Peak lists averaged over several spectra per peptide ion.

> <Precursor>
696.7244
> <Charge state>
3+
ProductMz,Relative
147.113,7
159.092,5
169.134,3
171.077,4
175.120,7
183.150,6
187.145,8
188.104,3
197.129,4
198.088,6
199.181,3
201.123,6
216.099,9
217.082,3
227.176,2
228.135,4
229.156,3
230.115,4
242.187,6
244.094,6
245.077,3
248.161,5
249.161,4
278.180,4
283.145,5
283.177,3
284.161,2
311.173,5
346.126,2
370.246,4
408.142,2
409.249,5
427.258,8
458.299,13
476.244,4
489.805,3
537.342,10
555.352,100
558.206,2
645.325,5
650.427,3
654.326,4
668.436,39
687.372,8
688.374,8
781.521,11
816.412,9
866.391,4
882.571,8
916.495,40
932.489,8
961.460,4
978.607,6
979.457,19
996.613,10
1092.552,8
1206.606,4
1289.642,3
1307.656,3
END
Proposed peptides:
1) IKQTTDEYINTILPPLTK: 0.99
Bonds covered: 12 of 17 | Protein: Inducible lysine decarboxylase (cadA, P0A9H3) | Taxon: Escherichia coli
Annotated peaks: [(555.35, "y5"), (668.44, "y6"), (458.30, "y4"), (781.52, "y7"), (996.61, "y9"), (537.34, "y5-H2O"), (216.10, "internal NT"), (816.41, "b7"), (1092.55, "b9"), (687.37, "b6"), (882.57, "y8"), (147.11, "y1"), (198.09, "internal NT-H2O"), (242.19, "b2"), (978.61, "y9-H2O"), (248.16, "y2"), (645.33, "b11-H2O++"), (409.25, "internal PPLT"), (961.46, "b8-H2O"), (1206.61, "b10"), (228.14, "internal IN"), (230.12, "internal QT"), (278.18, "y5++"), (654.33, "b11++"), (370.25, "b3"), (1289.64, "b11-H2O"), (199.18, "internal IL-CO"), (1307.66, "b11"), (245.08, "internal DE"), (650.43, "y6-H2O"), (489.81, "y9-H2O++"), (188.10, "internal NT-CO"), (217.08, "internal TD"), (408.14, "internal DEY"), (227.18, "internal IL"), (346.13, "internal TDE")]

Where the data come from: The sample is from Escherichia coli. Method used for fragmentation: HCD.